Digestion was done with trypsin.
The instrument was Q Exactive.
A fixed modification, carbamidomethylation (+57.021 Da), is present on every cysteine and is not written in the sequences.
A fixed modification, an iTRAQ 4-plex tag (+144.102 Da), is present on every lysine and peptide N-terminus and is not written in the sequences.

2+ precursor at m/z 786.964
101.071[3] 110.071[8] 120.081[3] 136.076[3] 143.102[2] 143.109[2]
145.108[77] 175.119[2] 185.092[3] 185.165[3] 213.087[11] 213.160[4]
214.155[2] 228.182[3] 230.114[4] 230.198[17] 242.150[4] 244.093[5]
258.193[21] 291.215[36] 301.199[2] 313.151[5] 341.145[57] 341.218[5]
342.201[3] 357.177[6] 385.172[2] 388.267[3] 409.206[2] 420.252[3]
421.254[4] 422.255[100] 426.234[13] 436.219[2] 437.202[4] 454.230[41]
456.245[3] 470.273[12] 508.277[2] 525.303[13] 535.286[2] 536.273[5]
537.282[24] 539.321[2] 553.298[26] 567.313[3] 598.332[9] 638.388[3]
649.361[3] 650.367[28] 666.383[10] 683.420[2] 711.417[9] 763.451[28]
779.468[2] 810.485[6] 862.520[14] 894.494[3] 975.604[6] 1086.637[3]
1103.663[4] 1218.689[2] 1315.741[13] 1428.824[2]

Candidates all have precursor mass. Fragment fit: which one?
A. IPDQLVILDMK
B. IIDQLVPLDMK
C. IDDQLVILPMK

Choice A, IPDQLVILDMK. b and y ions that find a matching peak: 15 for A, 6 for B and 4 for C.

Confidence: 0.99
Identified fragments: 101.071 -> Imm-Q | 145.108 -> whole tag | 185.092 -> internal PD-CO | 185.165 -> internal LV-CO | 213.087 -> internal PD | 213.160 -> internal LV | 214.155 -> internal QL-CO | 230.198 -> a1 | 242.150 -> internal QL | 244.093 -> internal DQ | 258.193 -> b1 | 291.215 -> y1 | 341.145 -> internal PDQ | 341.218 -> internal QLV | 342.201 -> internal ILD | 357.177 -> internal DQL | 422.255 -> y2 | 454.230 -> internal PDQL | 456.245 -> internal DQLV | 470.273 -> b3 | 537.282 -> y3 | 553.298 -> internal PDQLV | 598.332 -> b4 | 650.367 -> y4 | 666.383 -> internal PDQLVI | 683.420 -> a5 | 711.417 -> b5 | 763.451 -> y5 | 810.485 -> b6 | 862.520 -> y6 | 975.604 -> y7 | 1086.637 -> y8-NH3 | 1103.663 -> y8 | 1218.689 -> y9 | 1315.741 -> y10